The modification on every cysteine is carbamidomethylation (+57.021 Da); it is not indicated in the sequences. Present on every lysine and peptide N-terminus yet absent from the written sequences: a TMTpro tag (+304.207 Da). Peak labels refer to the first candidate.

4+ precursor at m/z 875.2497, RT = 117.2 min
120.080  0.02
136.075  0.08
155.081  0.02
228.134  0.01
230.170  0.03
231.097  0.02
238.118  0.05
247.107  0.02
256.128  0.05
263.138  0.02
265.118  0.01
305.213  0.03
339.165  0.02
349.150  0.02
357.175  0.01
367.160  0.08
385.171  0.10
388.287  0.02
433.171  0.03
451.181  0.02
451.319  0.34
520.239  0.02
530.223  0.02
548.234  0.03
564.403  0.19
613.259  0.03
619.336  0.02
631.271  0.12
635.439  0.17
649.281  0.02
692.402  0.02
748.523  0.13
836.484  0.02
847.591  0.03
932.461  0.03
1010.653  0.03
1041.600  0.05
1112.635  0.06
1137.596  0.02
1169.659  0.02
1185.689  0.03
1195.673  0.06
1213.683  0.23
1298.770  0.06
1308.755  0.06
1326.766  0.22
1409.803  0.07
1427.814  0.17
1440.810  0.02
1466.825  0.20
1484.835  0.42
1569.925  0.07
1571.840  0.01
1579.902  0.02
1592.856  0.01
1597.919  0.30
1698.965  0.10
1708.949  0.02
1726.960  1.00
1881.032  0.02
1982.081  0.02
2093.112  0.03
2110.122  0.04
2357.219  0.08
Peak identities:
  451.319 y1 +K
  564.403 y2 +L
  635.439 y3 +A
  748.523 y4 +I
  847.591 y5 +V
  1010.653 y6 +Y
  1041.600 b7
  1112.635 b8 +A
  1213.683 b9 +T
  1326.766 b10 +I
  1427.814 b11 +T
  1484.835 b12 +G
  1597.919 b13 +L
  1726.960 b14 +E
  1881.032 b16 +PG
  1982.081 b17 +T
  1137.596 b19 2+ +EY
  1195.673 b9-H2O
  1308.755 b10-H2O
  1409.803 b11-H2O
  1466.825 b12-H2O
  1579.902 b13-H2O
  1708.949 b14-H2O
  2093.112 b18-H2O
  2357.219 b20-H2O
  1185.689 a9
  1298.770 a10
  1569.925 a13
  1698.965 a14
  155.081 int. PG
  231.097 int. TE
  238.118 int. PGT-H2O
  247.107 int. YT-H2O
  256.128 int. PGT
  263.138 int. YV
  265.118 int. YT
  385.171 int. EPGT
  451.181 int. GTEY
  548.234 int. PGTEY
  649.281 int. PGTEYT
  136.075 imm Y
  305.213 whole tag
ID: PRPGVTEATITGLEPGTEYTIYVIALK
Reliability: 0.70
Close rivals: RPPGVTEATITGLEPGTEYTIYVIALK [0.25]
The order of two neighbouring residues is in doubt.
Precursor neutral mass: 3496.970 Da

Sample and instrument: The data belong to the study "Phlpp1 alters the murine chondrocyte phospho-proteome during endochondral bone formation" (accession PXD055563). The sample was taken from Mus musculus. Conditions of this sample: material: chondrocytes; extract: total protein (unenriched); fraction: 11. The protease here was trypsin. Instrument used: Orbitrap Fusion Lumos.